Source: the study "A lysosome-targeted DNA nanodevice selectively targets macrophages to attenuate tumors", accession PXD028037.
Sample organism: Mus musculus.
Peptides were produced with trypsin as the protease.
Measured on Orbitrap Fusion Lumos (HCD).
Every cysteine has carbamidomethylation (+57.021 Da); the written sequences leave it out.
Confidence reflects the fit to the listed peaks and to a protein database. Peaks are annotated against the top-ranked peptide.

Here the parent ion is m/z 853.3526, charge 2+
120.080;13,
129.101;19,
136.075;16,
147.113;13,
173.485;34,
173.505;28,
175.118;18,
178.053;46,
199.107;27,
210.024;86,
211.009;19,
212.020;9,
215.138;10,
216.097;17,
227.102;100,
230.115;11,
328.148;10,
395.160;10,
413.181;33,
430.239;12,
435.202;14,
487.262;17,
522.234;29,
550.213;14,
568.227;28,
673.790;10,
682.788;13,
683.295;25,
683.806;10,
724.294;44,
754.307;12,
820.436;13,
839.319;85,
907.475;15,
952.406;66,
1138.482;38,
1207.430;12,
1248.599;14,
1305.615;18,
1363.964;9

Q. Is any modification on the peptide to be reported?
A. Yes, modified as follows: cyclisation to pyroglutamate on the N-terminus.

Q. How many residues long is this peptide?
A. Residue count: 14.

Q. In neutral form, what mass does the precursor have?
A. 1704.691 Da, obtained as 2 × (m/z − 1.00728).

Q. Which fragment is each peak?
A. 129.101 y1-H2O; 147.113 y1; 328.148 int(ETP); 413.181 int(PEW); 435.202 y3; 522.234 y4; 550.213 b5-H2O; 568.227 b5; 673.790 y11-H2O++; 682.788 y11++; 724.294 y6; 754.307 b6; 839.319 y7; 952.406 y8; 1138.482 y9

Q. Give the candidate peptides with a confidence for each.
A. [Gln->pyro-Glu]-QETPEWLDSDSCQK (99%)

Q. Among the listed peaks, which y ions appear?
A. y1, y3, y4, y6, y7, y8, y9 and y11.

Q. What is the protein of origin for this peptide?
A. WD repeat and FYVE domain-containing protein 2 (Wdfy2, Q8BUB4), residues 276 to 289.

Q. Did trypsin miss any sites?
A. The peptide contains none.